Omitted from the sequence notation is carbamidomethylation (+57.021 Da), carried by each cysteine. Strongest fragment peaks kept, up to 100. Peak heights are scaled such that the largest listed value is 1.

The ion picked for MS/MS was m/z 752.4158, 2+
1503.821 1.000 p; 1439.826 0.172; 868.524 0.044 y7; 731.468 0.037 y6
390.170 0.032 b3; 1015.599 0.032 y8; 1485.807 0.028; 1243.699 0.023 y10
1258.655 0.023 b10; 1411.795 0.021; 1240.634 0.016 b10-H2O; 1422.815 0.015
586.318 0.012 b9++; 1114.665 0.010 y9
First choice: M(ox)LEVFHAIK(hib)SVK
How sure: fairly confident, 85%
Also possible: none
Mods: oxidation on M1 and hydroxyisobutyrylation on K9; Theoretical neutral mass: 1502.8167 Da; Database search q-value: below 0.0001; Species: Mus musculus; Observed mass: 1502.817 Da; Residues the ladder does not order: M1-L2, A7-K9, V11-K12

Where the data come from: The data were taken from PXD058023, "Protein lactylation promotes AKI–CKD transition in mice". This one is from Mus musculus. Sample conditions: material: kidney. Enzyme used for proteolysis: trypsin. Acquired on timsTOF Pro. The peak lists were processed by MaxQuant, which moves fragments of known charge to their 1+ m/z.